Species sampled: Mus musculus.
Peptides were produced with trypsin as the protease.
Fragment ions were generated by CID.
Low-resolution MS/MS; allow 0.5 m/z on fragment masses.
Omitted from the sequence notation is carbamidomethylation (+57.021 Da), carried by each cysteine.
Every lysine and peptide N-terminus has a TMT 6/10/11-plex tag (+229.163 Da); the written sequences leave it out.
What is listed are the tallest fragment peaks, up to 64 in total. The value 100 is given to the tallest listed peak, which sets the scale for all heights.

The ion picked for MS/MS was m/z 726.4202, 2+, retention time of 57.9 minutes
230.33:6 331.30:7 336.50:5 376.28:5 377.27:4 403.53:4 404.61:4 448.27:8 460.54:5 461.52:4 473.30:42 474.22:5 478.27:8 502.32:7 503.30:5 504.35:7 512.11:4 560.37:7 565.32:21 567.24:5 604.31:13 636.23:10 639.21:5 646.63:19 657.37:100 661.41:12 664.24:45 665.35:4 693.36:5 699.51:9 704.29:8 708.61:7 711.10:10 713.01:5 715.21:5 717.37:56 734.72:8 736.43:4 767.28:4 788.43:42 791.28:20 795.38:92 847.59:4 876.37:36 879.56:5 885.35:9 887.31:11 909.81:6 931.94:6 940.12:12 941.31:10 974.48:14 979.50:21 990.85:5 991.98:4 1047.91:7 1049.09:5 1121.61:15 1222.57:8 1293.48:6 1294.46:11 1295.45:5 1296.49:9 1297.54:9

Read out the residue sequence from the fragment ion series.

The precursor's neutral mass is 1450.826 Da, given m/z 726.4202 and charge 2+.

y series, C-terminal end first, starting from the mass of water plus a proton (19.018):
y1 376.28: +357.26 = K(+229.16)
y2 473.30: +97.02 = P
y3 560.37: +87.07 = S
y4 657.37: +97.00 = P
y5 788.43: +131.06 = M
y? 974.48: +186.05 = possibly W, or A + D, or E + G, or S + V
y? 1121.61: +147.13 = F
Subtracting the last y ion from MH+: 330.22 = T with the terminal +229.16

The b-ion series, read from the N-terminus, with a start of 1.007 (one proton):
b1 331.30: +330.29 = T with the terminal +229.16
b2 478.27: +146.97 = F
b3 565.32: +87.05 = S
b4 664.24: +98.92 = V
b5 795.38: +131.14 = M
b7 979.50: +184.12 = possibly A + L/I, or P + S
What remains between the final b ion and the whole peptide (MH+, less water)? 454.32 = possibly K(+229.16) + P

The peptide that matches is TFSVMPSPK, with a calculated mass of 1450.826 Da.

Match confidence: 99%
Fragment matches: [(657.37, "y4"), (795.38, "b5"), (717.37, "parent-H2O 2+"), (664.24, "b4"), (788.43, "y5"), (473.30, "y2"), (565.32, "b3"), (979.50, "b7"), (1121.61, "y8"), (974.48, "y7"), (478.27, "b2"), (331.30, "b1"), (560.37, "y3"), (376.28, "y1"), (474.22, "y2 M+1"), (665.35, "b4 M+1")]